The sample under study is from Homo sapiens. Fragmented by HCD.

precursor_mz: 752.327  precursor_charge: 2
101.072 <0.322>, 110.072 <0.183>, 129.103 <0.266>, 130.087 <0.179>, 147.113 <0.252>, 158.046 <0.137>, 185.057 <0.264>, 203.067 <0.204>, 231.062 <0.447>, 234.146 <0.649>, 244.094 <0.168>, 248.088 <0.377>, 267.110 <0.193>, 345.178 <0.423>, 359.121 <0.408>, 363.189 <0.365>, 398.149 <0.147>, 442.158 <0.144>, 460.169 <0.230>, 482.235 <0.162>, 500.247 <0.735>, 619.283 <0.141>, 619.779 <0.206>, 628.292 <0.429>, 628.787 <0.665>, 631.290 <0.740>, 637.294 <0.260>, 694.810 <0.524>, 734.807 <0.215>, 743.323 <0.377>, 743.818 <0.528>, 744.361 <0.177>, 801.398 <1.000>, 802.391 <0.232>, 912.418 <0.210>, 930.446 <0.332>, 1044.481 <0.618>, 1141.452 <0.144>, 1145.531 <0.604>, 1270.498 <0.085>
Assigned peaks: y1 +K 147.113, y2 +S 234.146, y3 +E 363.189, y4 +H 500.247, y5 +M 631.290, y7 +GI 801.398, y8 +E 930.446, y9 +N 1044.481, y10 +T 1145.531, y11^2+ +Q 637.294, y12^2+ +D 694.810, b2 +N(deam)D 231.062, b3 +Q 359.121, b4 +T 460.169, b10 1141.452, b11 +E 1270.498, y1-H2O 129.103, y1-NH3 130.087, y3-H2O 345.178, y4-H2O 482.235, y8-H2O 912.418, y11-H2O^2+ 628.292, y11-NH3^2+ 628.787, b4-H2O 442.158, a2 203.067, parent-H2O^2+ 743.323, parent-NH3^2+ 743.818, internal-DQ 244.094, internal-HE 267.110, internal-MHE 398.149, immonium Q 101.072, immonium H 110.072
Peptide: N(deam)DQTNEGIMHESK
ID confidence: high
Formula: C59H94N18O26S
Monoisotopic mass: 1502.6307 Da
Intensity explained: 87%
Cleavages seen: 11 of 12
Organism: Homo sapiens
Order taken from the database: G7-I8